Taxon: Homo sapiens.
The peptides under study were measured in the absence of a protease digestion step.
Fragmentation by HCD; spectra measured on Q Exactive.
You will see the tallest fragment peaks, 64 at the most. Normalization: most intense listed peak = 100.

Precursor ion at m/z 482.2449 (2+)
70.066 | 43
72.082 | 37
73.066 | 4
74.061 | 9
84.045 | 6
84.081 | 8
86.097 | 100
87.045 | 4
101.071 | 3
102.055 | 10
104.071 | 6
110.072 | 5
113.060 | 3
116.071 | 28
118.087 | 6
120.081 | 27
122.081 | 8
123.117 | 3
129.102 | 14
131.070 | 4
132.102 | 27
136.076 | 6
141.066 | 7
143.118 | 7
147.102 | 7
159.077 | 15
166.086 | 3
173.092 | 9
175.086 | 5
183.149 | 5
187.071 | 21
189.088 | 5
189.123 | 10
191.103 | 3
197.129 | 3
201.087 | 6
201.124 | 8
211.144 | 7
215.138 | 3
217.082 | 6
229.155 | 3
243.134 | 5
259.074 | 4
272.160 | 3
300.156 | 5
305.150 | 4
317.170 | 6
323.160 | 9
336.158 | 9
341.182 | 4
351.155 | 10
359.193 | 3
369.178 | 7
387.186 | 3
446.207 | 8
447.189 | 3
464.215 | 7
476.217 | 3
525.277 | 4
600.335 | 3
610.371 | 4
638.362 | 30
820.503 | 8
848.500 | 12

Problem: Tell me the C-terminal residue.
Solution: Leucine or isoleucine (L/I)

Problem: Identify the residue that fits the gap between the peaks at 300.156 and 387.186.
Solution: The spacing of 87.030 matches serine (S), whose residue mass is 87.032.

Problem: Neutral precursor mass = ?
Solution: It is 962.475 Da, since (m/z − 1.00728) × 2 gives that value.

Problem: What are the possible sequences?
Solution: GEISIQM(ox)GI
Probability correct: 0.99
Next best: none in contention

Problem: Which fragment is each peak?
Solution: L/I immonium = 86.10; y1 = 132.10; b2 = 187.07; a2 = 159.08; y2 = 189.12; E immonium = 102.06; y3 = 336.16; y4-H2O = 446.21; b4-H2O = 369.18; y4 = 464.22; E-H2O immonium = 84.05; b3 = 300.16; internal SIQM(ox) = 476.22; Q immonium = 101.07; y4-NH3 = 447.19; a3 = 272.16; y6-CH4SO = 600.34; b4 = 387.19; a4 = 359.19

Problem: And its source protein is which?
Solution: Transportin-1 (TNPO1, Q92973), residues 741 to 749.

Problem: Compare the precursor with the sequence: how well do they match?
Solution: Compared with the calculated m/z (482.2444), the error amounts to +1.0 ppm.

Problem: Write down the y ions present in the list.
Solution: y1, y2, y3 and y4.

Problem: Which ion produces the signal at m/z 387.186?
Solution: At m/z 387.186 the ion is b4, which denotes the first 4 residues (GEIS), charge 1+.